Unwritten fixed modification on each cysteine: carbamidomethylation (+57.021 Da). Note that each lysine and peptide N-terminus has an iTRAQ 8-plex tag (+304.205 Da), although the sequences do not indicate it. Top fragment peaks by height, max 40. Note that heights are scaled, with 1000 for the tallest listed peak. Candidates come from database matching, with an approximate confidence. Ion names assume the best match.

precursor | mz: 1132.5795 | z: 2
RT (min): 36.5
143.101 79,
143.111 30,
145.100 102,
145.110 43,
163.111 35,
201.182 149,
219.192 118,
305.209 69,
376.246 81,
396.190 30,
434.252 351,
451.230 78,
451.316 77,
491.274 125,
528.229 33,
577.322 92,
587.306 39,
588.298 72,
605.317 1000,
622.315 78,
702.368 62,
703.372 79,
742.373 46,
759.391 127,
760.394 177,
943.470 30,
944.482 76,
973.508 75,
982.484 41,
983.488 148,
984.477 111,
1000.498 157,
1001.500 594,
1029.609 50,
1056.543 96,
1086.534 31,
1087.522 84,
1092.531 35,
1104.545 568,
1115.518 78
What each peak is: 451.32 -> y1+ +K | 376.25 -> b1+ +A | 622.32 -> b3+ +MN[Deamidated] | 1092.53 -> b8+ | 1056.54 -> y6-NH3+
Likeliest peptide: AMN[Deamidated]GEQGVVECAYVK
Conf.: 0.30
Neutral mass: 2263.144 Da

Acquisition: The analysed material came from Penaeus vannamei. Sample details: material: hepatopancreas; treatment: white spot syndrome virus infection; time: 12 h post infection. Protein digestion was performed with trypsin. The instrument in this experiment was Q Exactive HF.